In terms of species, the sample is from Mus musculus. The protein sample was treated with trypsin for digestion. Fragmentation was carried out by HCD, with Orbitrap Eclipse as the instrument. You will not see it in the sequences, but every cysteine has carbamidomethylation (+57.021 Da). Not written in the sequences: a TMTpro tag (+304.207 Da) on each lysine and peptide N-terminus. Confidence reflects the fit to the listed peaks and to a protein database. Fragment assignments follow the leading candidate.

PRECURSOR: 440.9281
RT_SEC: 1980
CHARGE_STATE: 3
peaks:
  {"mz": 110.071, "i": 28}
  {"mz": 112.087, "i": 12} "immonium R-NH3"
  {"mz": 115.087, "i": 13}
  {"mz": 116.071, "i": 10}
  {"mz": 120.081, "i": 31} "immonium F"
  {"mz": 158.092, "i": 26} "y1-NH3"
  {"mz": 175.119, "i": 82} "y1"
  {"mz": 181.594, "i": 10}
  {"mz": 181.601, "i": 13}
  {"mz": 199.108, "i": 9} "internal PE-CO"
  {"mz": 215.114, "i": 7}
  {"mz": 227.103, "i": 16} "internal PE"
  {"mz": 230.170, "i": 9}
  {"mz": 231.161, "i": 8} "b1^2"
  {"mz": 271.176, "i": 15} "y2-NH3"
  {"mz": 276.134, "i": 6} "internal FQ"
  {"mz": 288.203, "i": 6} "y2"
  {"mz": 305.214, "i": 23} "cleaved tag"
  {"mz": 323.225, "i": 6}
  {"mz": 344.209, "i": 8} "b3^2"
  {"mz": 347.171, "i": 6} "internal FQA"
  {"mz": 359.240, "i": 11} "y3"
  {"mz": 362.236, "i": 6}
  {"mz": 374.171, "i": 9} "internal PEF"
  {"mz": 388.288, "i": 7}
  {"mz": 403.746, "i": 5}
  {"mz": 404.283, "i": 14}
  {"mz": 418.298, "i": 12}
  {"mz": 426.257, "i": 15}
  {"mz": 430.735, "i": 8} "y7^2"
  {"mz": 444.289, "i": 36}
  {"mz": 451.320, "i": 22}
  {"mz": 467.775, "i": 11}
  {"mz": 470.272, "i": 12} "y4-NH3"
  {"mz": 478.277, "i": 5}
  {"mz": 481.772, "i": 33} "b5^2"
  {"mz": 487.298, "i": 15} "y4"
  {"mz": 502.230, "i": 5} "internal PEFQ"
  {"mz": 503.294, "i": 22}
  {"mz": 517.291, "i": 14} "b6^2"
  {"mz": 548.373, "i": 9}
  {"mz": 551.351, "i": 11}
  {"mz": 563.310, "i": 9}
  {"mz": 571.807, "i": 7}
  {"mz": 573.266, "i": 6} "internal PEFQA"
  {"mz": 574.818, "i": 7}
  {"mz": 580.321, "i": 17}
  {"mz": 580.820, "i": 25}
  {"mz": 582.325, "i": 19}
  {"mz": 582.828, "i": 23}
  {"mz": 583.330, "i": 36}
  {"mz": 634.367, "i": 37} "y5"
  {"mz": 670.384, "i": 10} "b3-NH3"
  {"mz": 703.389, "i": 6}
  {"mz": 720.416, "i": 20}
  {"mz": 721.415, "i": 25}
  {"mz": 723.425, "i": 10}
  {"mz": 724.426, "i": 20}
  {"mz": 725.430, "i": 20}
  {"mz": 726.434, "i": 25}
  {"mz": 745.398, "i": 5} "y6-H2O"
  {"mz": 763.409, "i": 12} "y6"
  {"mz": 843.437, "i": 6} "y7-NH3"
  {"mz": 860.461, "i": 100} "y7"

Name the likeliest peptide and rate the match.
RPEFQALR, probability 99%